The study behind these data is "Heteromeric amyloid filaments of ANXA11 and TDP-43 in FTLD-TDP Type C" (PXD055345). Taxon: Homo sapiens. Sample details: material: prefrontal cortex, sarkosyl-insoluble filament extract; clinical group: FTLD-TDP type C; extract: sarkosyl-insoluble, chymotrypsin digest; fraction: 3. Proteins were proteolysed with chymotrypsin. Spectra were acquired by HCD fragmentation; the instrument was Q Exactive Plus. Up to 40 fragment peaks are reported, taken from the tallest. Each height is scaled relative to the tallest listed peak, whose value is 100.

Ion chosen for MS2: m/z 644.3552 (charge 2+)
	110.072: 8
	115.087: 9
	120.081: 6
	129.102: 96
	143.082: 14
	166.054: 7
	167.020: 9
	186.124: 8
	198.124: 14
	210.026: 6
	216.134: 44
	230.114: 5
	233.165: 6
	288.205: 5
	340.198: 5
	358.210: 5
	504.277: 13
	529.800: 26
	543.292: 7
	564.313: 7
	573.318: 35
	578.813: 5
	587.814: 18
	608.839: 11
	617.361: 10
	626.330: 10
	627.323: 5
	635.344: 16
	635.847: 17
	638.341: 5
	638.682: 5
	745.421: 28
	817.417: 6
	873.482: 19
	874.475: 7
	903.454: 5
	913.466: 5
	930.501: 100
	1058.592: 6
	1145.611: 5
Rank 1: AASKGQGALSERL (0.99)
Theoretical neutral mass: 1286.6943 Da
Precursor mass error: +1.2 ppm
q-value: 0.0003
From protein: Receptor expression-enhancing protein 1 (REEP1, Q9H902)
Residues: 136-148
Termini: one end was not made by the enzyme
Order not shown by the fragments: G7-A8, S10-E11
Fragment ions: 930.501 [y9]; 216.134 [int(SK)]; 573.318 [y11^2]; 745.421 [y7]; 529.800 [y10^2]; 873.482 [y8]; 635.847 [prec-NH3^2]; 635.344 [prec-H2O^2]; 198.124 [int(SK-H2O)]; 143.082 [b2]; 504.277 [y4]; 608.839 [y12^2]; 617.361 [y5]; 115.087 [a2]; 186.124 [int(KG)]; 543.292 [b6]; 564.313 [y11-H2O^2]; 1058.592 [y10]; 230.114 [b3]; 913.466 [y9-NH3]; 358.210 [b4]; 340.198 [b4-H2O]; 1145.611 [y11]; 578.813 [b12^2]; 288.205 [y2]